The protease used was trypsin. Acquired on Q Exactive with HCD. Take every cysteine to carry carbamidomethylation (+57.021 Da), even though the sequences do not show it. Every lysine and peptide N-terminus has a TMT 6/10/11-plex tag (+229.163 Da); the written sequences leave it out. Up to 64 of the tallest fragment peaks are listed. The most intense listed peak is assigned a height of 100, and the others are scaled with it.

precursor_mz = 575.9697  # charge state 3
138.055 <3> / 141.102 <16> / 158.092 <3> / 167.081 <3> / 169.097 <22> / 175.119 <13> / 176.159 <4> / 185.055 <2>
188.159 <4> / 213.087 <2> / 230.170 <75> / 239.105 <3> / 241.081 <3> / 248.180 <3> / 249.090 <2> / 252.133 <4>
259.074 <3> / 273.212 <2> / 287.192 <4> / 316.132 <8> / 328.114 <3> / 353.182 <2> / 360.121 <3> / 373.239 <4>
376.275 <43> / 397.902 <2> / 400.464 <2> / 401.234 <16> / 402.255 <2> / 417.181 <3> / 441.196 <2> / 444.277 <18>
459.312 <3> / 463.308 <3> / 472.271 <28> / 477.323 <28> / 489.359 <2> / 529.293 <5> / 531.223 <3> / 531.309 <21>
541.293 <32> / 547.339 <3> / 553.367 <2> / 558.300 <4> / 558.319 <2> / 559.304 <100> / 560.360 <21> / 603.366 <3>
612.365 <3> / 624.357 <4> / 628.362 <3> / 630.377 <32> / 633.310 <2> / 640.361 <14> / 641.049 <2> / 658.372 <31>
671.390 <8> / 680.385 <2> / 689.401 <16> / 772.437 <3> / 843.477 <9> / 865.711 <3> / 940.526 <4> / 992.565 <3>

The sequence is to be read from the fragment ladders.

The precursor has m/z 575.9697 and charge 3+, which gives a neutral mass of 1724.887 Da.

For the y series, read from the C-terminus and start from water plus a proton (19.018):
y1 376.275: +357.257 = K(+229.16)
y2 477.323: +101.048 = T
y3 624.357: +147.034 = M(+15.99)
Going from the last y ion to the whole peptide (MH+): 1101.54 = residues not identified by this step

Start at 1.007 (a proton) and follow the b series from the N-terminus:
b1 287.192: +286.185 = G with the terminal +229.16
b2 401.234: +114.042 = N
b3 472.271: +71.037 = A
b4 559.304: +87.033 = S
b5 658.372: +99.068 = V

b 658.372 plus y 624.357 differs from the neutral mass plus two protons by 444.17 = residues not identified by this step

From these steps alone: GNASV[gap 444.17]M(ox)TK.

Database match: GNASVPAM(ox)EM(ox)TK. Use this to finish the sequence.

- PAM(ox)E: calculated 444.168, observed 444.17
Calculated mass 1724.884 Da; observed 1724.887 Da.

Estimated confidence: almost certain
Assignments: 141.102 (internal PA-CO), 169.097 (internal PA), 230.170 (tag ion), 249.090 (internal M(ox)T), 287.192 (b1), 316.132 (internal PAM(ox)), 373.239 (a2), 376.275 (y1), 401.234 (b2), 444.277 (a3), 459.312 (y2-H2O), 472.271 (b3), 477.323 (y2), 531.309 (a4), 541.293 (b4-H2O), 559.304 (b4), 560.360 (y3-CH4SO), 624.357 (y3), 630.377 (a5), 640.361 (b5-H2O), 658.372 (b5), 689.401 (y4-CH4SO)